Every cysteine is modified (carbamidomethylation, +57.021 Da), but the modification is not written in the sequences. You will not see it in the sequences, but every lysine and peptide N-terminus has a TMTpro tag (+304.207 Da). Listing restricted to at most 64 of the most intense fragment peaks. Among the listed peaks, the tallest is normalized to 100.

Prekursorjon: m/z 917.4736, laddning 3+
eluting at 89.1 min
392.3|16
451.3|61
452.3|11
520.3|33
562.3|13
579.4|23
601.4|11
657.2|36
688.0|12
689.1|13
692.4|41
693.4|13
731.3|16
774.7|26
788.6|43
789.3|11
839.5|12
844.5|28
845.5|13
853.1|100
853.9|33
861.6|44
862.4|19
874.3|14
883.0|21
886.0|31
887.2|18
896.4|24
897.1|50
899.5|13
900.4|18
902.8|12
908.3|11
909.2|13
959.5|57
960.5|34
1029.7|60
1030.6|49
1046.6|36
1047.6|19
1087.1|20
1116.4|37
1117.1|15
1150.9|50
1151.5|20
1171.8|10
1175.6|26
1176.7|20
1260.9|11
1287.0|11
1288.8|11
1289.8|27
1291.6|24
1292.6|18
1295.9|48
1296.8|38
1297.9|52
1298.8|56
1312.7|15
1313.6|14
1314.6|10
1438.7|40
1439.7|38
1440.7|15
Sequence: SQPNLDTCAFHEQPELQK [99%]
Modified residues: only the fixed ones
Molecular formula: C107[13C]14H190N28[15N]4O38S
Error: -0.0 ppm
Share of listed intensity explained: 50%
Backbone bonds with an ion: 12 of 17
Observed mass: 2749.399 Da
Residues the ladder does not order: P3-N4, T7-A9, Q13-E15
Fragment ions: 392.3 [b(1)], 451.3 [y(1)], 452.3 [y(1) 13C], 520.3 [b(2)], 562.3 [y(2)-NH3], 579.4 [y(2)], 692.4 [y(3)], 693.4 [y(3) 13C], 731.3 [b(4)], 788.6 [b(11)^2+], 844.5 [b(5)], 845.5 [b(5) 13C], 853.1 [b(12)^2+], 896.4 [y(12)^2+], 959.5 [b(6)], 960.5 [b(6) 13C], 1046.6 [y(6)], 1047.6 [y(6) 13C], 1116.4 [y(16)^2+], 1150.9 [b(17)^2+], 1175.6 [y(7)], 1176.7 [y(7) 13C], 1291.6 [b(9)], 1292.6 [b(9) 13C], 1312.7 [y(8)], 1313.6 [y(8) 13C], 1438.7 [b(10)], 1439.7 [b(10) 13C]

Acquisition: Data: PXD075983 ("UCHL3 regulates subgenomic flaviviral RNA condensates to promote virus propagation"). Organism: Homo sapiens. Digestion: trypsin. MS2 spectra: CID, acquired on Q Exactive HF. Fragment masses are of low resolution, good to about 0.5 m/z.